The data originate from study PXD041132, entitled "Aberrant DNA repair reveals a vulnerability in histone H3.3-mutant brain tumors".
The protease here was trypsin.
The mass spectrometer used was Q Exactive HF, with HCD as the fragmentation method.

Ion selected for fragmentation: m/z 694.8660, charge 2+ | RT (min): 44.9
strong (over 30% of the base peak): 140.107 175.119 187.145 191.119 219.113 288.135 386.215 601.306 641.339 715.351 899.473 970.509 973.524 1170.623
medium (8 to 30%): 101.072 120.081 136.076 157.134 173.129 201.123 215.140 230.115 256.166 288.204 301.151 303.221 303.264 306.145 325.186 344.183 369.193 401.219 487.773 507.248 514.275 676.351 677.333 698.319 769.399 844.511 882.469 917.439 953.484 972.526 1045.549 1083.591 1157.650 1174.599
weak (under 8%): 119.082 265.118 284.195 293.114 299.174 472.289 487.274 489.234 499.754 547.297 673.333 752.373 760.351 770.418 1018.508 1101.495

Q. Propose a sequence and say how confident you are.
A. AFSLAK(prop)NSQPNR (90%)

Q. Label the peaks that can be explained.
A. 175.119 is y1 | 386.215 is y3 | 514.275 is y4 | 601.306 is y5 | 715.351 is y6 | 899.473 is y7 | 970.509 is y8 | 1083.591 is y9 | 1170.623 is y10 | 219.113 is b2 | 306.145 is b3 | 369.193 is y3-17 | 698.319 is y6-17 | 953.484 is y8-17 | 288.135 is b3-18 | 401.219 is b4-18 | 770.418 is b7-18 | 191.119 is a2 | 173.129 is internal SL-28 | 201.123 is internal SL | 256.166 is internal AK(prop) | 299.174 is internal K(prop)N | 101.072 is immonium Q | 120.081 is immonium F

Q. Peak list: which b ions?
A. b2 and b3.

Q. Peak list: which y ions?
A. y1, y3, y4, y5, y6, y7, y8, y9 and y10.

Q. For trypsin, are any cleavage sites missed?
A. There are none.

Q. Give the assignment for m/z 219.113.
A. m/z 219.113 = b2; the first 2 residues (AF), charge 1+.